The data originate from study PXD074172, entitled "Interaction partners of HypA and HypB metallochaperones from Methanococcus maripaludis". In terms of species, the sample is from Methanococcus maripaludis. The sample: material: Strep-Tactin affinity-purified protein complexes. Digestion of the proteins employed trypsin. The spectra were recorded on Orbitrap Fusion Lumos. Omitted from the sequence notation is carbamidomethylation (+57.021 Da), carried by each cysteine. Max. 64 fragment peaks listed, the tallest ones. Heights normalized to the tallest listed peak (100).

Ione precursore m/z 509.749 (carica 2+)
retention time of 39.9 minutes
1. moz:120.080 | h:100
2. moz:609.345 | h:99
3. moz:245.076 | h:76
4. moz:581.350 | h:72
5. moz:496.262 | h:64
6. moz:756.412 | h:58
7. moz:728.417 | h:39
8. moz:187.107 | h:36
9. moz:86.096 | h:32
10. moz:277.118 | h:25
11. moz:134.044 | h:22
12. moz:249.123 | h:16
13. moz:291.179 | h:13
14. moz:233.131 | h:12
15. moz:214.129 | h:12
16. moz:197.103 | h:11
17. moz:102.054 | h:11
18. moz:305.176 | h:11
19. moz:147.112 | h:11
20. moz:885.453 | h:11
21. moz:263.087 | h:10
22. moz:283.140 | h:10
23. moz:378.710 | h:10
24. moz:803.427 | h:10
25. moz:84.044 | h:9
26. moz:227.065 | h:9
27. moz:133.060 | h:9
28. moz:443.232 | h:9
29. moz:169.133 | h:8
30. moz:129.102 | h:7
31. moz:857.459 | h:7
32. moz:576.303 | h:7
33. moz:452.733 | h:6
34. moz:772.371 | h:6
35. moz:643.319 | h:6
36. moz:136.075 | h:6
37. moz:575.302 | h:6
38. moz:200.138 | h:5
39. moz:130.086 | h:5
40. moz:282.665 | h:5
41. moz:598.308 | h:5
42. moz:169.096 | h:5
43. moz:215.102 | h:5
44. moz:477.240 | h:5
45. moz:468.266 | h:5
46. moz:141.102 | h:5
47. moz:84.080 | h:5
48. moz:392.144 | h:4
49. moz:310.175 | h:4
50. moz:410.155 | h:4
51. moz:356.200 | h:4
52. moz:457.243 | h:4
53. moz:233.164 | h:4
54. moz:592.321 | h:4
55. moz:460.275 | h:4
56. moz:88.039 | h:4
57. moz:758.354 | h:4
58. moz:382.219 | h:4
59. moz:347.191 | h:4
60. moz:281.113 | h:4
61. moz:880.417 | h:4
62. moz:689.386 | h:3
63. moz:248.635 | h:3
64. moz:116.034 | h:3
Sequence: GRPANIFED - 99%
Modified residues: none
Chemical formula: C44H67N13O15
Theoretical neutral mass: 1017.4880 Da
Intensity explained: 77%
Bonds covered: 6 of 8
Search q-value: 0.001
From protein: H(2)/formate:CoB-CoM heterodisulfide,ferredoxin reductase subunit A (hdrA, Q6LWL2)
Residues: 455-463
Neutral mass: 1017.483 Da
Peptide ends: one end was not made by the enzyme
Fragment annotation:
134.04,y1
263.09,y2
410.16,y3
214.13,b2
382.22,b4
496.26,b5
248.64,b5(2+)
609.35,b6
305.18,b6(2+)
756.41,b7
378.71,b7(2+)
885.45,b8
443.23,b8(2+)
116.03,y1-H2O
245.08,y2-H2O
392.14,y3-H2O
197.10,b2-NH3
592.32,b6-NH3
468.27,a5
581.35,a6
728.42,a7
857.46,a8
141.10,PA-CO internal
169.10,PA internal
249.12,FE-CO internal
277.12,FE internal
283.14,PAN internal
84.04,E-H2O immonium
86.10,L/I immonium
88.04,D immonium
102.05,E immonium
120.08,F immonium